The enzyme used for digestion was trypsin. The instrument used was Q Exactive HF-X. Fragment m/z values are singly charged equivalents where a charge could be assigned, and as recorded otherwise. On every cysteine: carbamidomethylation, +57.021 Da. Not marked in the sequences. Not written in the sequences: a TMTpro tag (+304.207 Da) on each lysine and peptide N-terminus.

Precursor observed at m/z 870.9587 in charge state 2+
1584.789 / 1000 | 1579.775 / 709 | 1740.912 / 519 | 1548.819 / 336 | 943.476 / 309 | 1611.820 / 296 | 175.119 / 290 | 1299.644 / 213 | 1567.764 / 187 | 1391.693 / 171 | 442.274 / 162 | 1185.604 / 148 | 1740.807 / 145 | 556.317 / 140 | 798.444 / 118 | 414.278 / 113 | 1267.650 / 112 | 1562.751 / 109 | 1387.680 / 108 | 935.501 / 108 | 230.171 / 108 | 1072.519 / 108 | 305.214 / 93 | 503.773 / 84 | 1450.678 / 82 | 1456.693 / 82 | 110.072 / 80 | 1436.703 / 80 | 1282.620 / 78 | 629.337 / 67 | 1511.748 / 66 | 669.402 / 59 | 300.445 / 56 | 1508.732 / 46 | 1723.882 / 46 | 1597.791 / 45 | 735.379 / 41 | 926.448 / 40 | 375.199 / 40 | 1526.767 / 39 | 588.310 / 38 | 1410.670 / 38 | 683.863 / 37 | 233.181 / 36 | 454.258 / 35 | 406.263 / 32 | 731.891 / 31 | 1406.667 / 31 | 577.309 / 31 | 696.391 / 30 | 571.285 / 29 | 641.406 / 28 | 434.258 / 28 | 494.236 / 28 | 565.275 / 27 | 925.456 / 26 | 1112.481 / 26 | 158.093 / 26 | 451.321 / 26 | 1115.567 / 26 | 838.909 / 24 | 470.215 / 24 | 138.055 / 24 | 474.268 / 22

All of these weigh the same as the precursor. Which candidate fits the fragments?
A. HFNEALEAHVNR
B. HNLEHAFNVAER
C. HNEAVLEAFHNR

Pick B, HNLEHAFNVAER. How many b and y ions match? 3 for A, 18 for B and 5 for C.

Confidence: very strong
Fragment matches: y1 175.119, y3 375.199, y4 474.268, y5 588.310, y6 735.379, y8 943.476, y9 1072.519, y10 1185.604, y11 1299.644, b1 442.274, b2 556.317, b3 669.402, b4 798.444, b5 935.501, b6(2+) 503.773, b7(2+) 577.309, b8 1267.650, b9(2+) 683.863, y1-NH3 158.093, y5-NH3 571.285, y8-H2O 925.456, y8-NH3 926.448, y11-NH3 1282.620, a1 414.278, a3 641.406, precursor 1740.912, internal HAFN 470.215, internal NLEH 494.236, Imm-H 110.072, tag ion 305.214